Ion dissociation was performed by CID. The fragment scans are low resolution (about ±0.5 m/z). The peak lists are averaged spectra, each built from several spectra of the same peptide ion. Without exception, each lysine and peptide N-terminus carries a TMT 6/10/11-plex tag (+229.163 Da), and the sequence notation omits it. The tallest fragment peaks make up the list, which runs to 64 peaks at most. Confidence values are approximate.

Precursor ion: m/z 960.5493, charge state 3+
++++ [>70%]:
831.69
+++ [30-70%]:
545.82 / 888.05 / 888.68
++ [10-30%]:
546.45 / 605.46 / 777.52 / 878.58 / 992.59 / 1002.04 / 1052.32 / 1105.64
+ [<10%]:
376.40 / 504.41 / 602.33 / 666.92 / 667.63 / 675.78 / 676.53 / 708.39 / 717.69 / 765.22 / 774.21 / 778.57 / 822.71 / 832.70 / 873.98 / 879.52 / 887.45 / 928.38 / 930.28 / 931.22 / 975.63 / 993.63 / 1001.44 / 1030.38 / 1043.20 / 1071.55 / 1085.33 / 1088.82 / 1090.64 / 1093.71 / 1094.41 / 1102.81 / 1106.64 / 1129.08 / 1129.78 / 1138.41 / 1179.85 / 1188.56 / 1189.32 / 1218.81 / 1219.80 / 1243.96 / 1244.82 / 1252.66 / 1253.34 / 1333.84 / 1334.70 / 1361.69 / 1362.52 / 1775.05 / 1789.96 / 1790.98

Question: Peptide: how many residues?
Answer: Peptide length = 20 residues.

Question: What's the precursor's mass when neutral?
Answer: Neutral mass = 3 × (m/z − 1.00728) = 2878.626 Da.

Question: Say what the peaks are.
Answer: 376.40 y1; 504.41 y2; 605.46 y3; 676.53 y4; 777.52 y5; 992.59 y7; 1105.64 y8; 1218.81 y9; 1333.84 y10; 667.63 y10^2+; 1789.96 y14; 975.63 b5; 1090.64 b6; 545.82 b6^2+; 831.69 b11^2+; 1775.05 b12; 888.05 b12^2+; 1052.32 b15^2+; 1102.81 b16^2+; 1138.41 b17^2+; 1252.66 b19^2+; 1043.20 b15-H2O^2+; 1093.71 b16-H2O^2+; 878.58 y6 or b4; 1002.04 y16^2+ or b14^2+; 778.57 y5 13C; 993.63 y7 13C; 1106.64 y8 13C; 1219.80 y9 13C; 1334.70 y10 13C; 1790.98 y14 13C

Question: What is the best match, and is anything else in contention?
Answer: YGAKPDIETLDILNTTATQK
Confidence: 99%

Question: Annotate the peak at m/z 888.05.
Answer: The ion at m/z 888.05 is b12^2+, corresponding to the first 12 residues (YGAKPDIETLDI), charge 2+.

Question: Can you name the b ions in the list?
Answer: b5, b6, b11, b12, b15, b16, b17 and b19.

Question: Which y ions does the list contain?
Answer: y1, y2, y3, y4, y5, y7, y8, y9, y10 and y14.